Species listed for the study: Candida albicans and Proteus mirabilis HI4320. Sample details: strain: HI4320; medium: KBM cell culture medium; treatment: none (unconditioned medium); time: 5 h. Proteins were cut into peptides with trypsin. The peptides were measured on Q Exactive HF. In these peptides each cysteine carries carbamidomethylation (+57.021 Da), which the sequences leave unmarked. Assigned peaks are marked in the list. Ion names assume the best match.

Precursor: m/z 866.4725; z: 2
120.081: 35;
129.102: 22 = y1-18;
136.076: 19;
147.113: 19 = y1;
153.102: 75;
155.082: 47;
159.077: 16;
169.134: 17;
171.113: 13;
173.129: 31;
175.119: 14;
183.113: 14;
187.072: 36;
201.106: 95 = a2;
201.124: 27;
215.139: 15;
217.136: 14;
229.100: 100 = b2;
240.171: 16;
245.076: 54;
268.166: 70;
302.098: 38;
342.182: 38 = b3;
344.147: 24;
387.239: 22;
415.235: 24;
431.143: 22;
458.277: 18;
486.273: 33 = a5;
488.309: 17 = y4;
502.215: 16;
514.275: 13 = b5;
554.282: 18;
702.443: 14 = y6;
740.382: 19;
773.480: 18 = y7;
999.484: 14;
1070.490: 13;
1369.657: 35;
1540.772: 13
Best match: PMLATGGSMIATIDLLK
Est. probability: 90%
Modifications: none; Formula: C76H134N18O23S2; Calculated monoisotopic mass: 1730.9311 Da; Precursor mass error: -0.4 ppm; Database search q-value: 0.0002